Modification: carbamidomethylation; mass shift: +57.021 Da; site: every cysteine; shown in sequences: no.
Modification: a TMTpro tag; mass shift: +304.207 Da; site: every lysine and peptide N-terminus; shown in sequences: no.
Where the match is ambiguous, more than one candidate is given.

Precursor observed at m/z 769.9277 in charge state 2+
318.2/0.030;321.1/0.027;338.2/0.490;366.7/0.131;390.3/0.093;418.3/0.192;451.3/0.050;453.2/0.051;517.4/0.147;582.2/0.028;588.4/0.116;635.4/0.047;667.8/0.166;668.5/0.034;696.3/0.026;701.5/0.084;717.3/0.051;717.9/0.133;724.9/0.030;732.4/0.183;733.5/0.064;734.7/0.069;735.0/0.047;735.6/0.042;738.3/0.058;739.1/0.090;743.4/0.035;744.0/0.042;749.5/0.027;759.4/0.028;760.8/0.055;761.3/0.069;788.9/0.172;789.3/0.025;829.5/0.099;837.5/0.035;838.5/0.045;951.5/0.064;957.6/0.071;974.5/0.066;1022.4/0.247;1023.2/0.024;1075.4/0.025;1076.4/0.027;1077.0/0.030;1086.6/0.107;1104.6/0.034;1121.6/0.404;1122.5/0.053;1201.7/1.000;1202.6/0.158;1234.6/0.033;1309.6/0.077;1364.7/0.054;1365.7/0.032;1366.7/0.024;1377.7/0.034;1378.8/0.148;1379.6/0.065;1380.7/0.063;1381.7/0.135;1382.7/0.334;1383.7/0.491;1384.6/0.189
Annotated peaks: 338.2 is y2 +YR; 453.2 is y3 +D; 582.2 is y4 +E; 838.5 is y6 +QQ; 951.5 is y7 +L; 1022.4 is y8 +A; 1121.6 is y9 +V; 418.3 is b1 +I; 517.4 is b2 +V; 588.4 is b3 +A; 701.5 is b4 +L; 829.5 is b5 +Q; 957.6 is b6 +Q; 1086.6 is b7 +E; 1201.7 is b8 +D; 1364.7 is b9 +Y; 321.1 is y2-NH3; 1104.6 is y9-NH3; 390.3 is a1; 1122.5 is y9 isotope; 1202.6 is b8 isotope; 1365.7 is b9 isotope
Candidate: IVALQQEDYR, probability 0.99
PTMs: only the fixed ones
Theoretical neutral mass: 1537.8425 Da
Mass error: -1.1 ppm
Bond coverage: 9 of 9

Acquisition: The sample was taken from Streptomyces formicae. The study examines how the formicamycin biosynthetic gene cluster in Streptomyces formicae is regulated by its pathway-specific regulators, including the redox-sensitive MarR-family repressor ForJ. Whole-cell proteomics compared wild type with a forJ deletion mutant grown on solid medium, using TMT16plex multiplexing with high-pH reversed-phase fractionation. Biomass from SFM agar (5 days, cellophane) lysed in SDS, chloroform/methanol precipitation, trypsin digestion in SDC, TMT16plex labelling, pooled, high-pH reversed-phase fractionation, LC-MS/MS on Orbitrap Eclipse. Conditions of this sample: material: whole-cell biomass; medium: SFM agar; time: 5 days growth. The proteins were cleaved with trypsin. Data were collected with CID fragmentation on Orbitrap Eclipse. The fragment scans are low resolution (about ±0.5 m/z).